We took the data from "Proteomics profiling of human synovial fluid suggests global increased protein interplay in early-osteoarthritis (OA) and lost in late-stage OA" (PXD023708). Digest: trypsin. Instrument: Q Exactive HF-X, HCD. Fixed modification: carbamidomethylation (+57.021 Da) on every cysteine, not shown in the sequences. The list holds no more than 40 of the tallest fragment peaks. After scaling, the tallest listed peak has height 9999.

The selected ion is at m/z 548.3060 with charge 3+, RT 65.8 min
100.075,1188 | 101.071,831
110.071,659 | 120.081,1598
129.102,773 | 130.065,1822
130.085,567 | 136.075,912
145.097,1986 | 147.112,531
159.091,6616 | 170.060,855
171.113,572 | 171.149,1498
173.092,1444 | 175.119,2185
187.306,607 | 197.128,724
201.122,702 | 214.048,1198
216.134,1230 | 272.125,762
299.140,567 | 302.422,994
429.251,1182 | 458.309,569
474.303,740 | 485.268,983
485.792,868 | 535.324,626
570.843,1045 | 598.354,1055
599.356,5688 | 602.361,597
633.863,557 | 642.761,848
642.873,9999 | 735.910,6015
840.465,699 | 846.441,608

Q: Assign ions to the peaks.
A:
175.119 → y1
458.309 → y4
429.251 → y8++
485.792 → y9++
535.324 → y10++
570.843 → y11++
599.356 → y12++
642.873 → y13++
735.910 → y14++
173.092 → b2
840.465 → y8-NH3
633.863 → y13-H2O++
145.097 → a2
171.113 → int(AV)
159.091 → W immonium

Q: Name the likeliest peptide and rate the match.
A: ATWSGAVLAGRDAVLR - 0.99